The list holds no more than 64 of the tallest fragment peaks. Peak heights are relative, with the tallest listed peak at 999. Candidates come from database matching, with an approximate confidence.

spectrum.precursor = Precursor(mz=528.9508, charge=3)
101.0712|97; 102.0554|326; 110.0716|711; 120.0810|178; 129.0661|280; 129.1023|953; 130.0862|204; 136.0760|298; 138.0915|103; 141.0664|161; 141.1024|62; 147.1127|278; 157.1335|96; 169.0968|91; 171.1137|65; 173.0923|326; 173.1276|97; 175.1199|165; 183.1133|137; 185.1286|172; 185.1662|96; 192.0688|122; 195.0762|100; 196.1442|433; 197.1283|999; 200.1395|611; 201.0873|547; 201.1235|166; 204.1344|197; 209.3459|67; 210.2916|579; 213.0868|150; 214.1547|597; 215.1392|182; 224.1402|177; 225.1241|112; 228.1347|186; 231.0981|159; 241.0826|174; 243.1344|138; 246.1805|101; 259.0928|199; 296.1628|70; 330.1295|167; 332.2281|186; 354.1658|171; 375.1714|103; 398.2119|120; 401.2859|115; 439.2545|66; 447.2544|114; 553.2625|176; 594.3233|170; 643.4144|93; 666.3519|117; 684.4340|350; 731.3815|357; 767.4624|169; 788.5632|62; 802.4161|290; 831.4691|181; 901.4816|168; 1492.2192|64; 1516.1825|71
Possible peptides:
- QIAEEIVAHFDKGK	99%
Mods: none | Chemical formula: C71H113N19O22 | Calculated mass: 1583.8308 Da | Bonds covered: 8 of 13 | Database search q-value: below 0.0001 | Protein: Arginine--tRNA ligase (argS, P46906) | Position in protein: 64-77 | Neutral mass: 1583.831 Da | Order taken from the database: Q1-I6
Matched peaks: 101.0712 (a1), 102.0554 (imm(E)), 110.0716 (imm(H)), 120.0810 (imm(F)), 129.1023 (y1-H2O), 130.0862 (y1-NH3), 147.1127 (y1), 204.1344 (y2), 214.1547 (a2), 224.1402 (b2-H2O), 225.1241 (b2-NH3), 296.1628 (b3-NH3), 330.1295 (internal AEE), 332.2281 (y3), 447.2544 (y4), 553.2625 (b5-H2O), 594.3233 (y5), 666.3519 (b6-H2O), 731.3815 (y6), 802.4161 (y7), 901.4816 (y8)

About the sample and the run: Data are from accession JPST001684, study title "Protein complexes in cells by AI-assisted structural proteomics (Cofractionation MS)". The sample originates from Bacillus subtilis subsp. subtilis str. 168. Sample conditions: strain: 168. Protein cleavage by trypsin. Measured on Q Exactive.